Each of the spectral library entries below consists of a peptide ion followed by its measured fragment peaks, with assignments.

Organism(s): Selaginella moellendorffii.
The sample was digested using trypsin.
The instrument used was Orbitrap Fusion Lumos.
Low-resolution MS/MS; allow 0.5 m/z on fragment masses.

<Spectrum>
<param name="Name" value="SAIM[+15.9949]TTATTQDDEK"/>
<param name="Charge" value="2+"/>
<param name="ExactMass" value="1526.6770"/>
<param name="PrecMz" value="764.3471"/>
<masses>603.5 620.1 629.0 634.4 667.7 674.5 676.2 685.6 716.4 723.9 729.0 730.2 732.3 733.4 734.7 735.6 737.2 738.0 739.6 741.6 744.9 746.2 747.1 748.0 748.6 749.6 750.6 752.1 753.0 754.8 755.7 775.3 836.7 907.6 908.7 1008.7 1009.7 1109.7 1110.8 1256.8</masses>
<heights>14.6 21.2 19.8 16.8 16.6 17.4 53.0 49.0 15.7 15.3 16.7 22.4 25.9 25.4 16.9 52.1 35.7 19.7 16.5 14.5 28.9 85.5 74.0 16.9 14.2 18.3 17.0 43.0 35.7 15.3 100.0 17.0 63.0 58.7 26.6 35.8 16.6 41.9 19.6 23.5</heights>
<ion>"b6-H2O" "" "y11++" "y5" "" "b7-H2O" "" "y12++" "" "" "" "" "" "" "" "y6" "" "" "" "" "" "" "" "" "" "" "" "" "" "" "parent-H2O++" "" "y7" "y8" "y8 13C" "y9" "y9 13C" "y10" "y10 13C" "y11"</ion>
</Spectrum>
P(correct): 0.99

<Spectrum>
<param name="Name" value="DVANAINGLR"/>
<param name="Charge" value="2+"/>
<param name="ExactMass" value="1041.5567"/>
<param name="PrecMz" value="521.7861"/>
<masses>187.1 200.3 215.1 228.2 341.3 345.3 400.3 415.0 454.4 459.4 460.4 471.3 504.7 505.4 510.3 512.8 513.6 567.4 572.5 573.5 584.5 588.5 589.5 605.3 643.6 644.6 698.5 701.6 702.6 757.6 758.6 811.6 814.7 815.7 816.7 828.7 829.7 830.7 868.7 938.7</masses>
<heights>11.9 14.4 14.4 16.8 16.4 17.9 9.5 32.1 29.8 40.9 10.5 34.3 19.1 10.5 15.3 39.3 71.5 10.7 58.1 16.2 23.5 20.8 9.2 56.9 27.2 9.0 10.8 40.9 19.5 42.1 15.9 14.2 100.0 60.9 12.0 69.6 31.6 22.8 15.6 10.1</heights>
<ion>"a2" "" "b2" "" "" "y3" "b4" "y8++" "b5-NH3" "y4" "y4 13C" "b5" "" "" "" "parent-H2O++" "" "b6-NH3" "y5" "y5 13C" "b6" "" "" "" "y6" "y6 13C" "b7" "" "" "y7" "y7 13C" "y8-NH3" "" "" "" "y8" "y8 13C" "" "b9" ""</ion>
</Spectrum>
P(correct): 0.99

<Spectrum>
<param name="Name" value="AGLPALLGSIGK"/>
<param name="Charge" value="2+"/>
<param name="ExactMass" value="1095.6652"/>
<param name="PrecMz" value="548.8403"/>
<masses>242.2 395.4 404.4 410.4 428.5 448.7 461.4 462.4 485.1 523.5 524.5 528.0 530.3 531.4 532.5 534.6 536.9 538.2 539.6 540.6 542.6 574.5 575.5 608.8 636.6 637.7 664.4 665.2 687.6 693.5 758.6 765.6 766.6 780.7 797.6 855.7 856.7 875.8 879.7 950.8</masses>
<heights>4.2 1.9 3.7 2.2 100.0 2.4 16.1 2.5 14.6 7.8 2.0 2.1 3.6 7.1 2.0 2.2 5.3 2.6 22.6 6.8 1.9 8.8 2.4 2.2 15.2 5.7 3.1 2.7 4.9 4.7 2.9 2.2 4.0 1.9 3.9 64.6 24.5 2.5 2.5 2.2</heights>
<ion>"b3" "" "y4" "b5" "y9++" "" "y5" "y5 13C" "y10++" "b6" "b6 13C" "" "" "" "" "" "" "" "" "" "" "y6" "y6 13C" "" "b7" "b7 13C" "" "" "y7" "b8" "y8" "" "" "b9" "" "y9" "y9 13C" "b10-H2O" "" ""</ion>
</Spectrum>
P(correct): 0.99